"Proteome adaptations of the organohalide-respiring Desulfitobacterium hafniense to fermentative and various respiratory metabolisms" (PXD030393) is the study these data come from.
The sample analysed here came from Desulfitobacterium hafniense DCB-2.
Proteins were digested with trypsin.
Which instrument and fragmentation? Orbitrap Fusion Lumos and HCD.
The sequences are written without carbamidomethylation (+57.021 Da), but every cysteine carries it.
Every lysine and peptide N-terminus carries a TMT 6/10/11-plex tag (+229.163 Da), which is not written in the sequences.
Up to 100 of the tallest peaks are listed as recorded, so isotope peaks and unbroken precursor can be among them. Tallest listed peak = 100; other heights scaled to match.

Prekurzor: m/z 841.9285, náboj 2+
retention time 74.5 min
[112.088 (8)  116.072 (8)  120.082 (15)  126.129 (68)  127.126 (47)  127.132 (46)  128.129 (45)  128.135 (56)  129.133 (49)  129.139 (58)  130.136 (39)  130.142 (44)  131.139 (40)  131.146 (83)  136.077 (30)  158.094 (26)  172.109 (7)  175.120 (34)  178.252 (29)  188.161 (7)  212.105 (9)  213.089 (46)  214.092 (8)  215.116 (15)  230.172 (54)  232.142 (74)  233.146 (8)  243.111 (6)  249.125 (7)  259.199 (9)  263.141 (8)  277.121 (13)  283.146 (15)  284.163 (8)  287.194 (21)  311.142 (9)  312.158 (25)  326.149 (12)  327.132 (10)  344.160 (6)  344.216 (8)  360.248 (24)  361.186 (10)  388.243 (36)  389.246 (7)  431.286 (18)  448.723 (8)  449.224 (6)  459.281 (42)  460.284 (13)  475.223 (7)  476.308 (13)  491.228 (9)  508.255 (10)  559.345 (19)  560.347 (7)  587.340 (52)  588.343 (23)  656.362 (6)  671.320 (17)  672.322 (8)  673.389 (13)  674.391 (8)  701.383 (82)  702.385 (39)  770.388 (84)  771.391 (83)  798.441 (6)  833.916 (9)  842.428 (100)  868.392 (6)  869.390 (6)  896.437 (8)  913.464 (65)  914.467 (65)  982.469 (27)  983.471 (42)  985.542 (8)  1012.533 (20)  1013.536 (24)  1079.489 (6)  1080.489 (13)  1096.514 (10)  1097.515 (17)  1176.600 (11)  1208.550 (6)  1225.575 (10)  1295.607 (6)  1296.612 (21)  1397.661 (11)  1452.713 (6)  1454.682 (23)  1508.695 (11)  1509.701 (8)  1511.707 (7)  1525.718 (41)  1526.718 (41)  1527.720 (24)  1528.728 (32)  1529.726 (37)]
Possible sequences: {"GTAQNPDVYFQ[Deamidated]GR": 0.99}
Elemental formula: C71[13C]4H112N19[15N]O24
Backbone bonds with an ion: 12 of 12
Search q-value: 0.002
Observed mass: 1681.842 Da
Assignments: 112.088: imm. R-NH3; 120.082: imm. F; 126.129: reporter ion; 127.126: reporter ion; 127.132: reporter ion; 128.129: reporter ion; 128.135: reporter ion; 129.133: reporter ion; 129.139: reporter ion; 130.136: reporter ion; 130.142: reporter ion; 131.139: reporter ion; 131.146: reporter ion; 136.077: imm. Y; 158.094: y1-NH3; 175.120: y1; 212.105: internal-NP; 213.089: internal-PD; 214.092: internal-PD iso1; 215.116: y2-NH3; 230.172: cleaved tag; 232.142: y2; 233.146: y2 iso1; 243.111: internal-QN; 249.125: internal-FQ[Deamidated]-CO; 259.199: a1; 263.141: internal-VY; 277.121: internal-FQ[Deamidated]; 283.146: internal-YF-CO; 287.194: b1; 311.142: internal-YF; 312.158: internal-PDV; 327.132: internal-NPD; 344.160: y3-NH3; 360.248: a2; 361.186: y3; 388.243: b2; 389.246: b2 iso1; 431.286: a3; 459.281: b3; 460.284: b3 iso1; 475.223: internal-PDVY; 491.228: y4-NH3; 508.255: y4; 559.345: a4; 560.347: a4 iso1; 587.340: b4; 588.343: b4 iso1; 671.320: y5; 672.322: y5 iso1; 673.389: a5; 674.391: a5 iso1; 701.383: b5; 702.385: b5 iso1; 770.388: y6; 771.391: y6 iso1; 798.441: b6; 868.392: y7-NH3; 869.390: y7-NH3 iso1; 896.437: b7-NH3; 913.464: b7; 914.467: b7 iso1; 982.469: y8; 1012.533: b8; 1013.536: b8 iso1; 1079.489: y9-NH3; 1096.514: y9; 1295.607: y11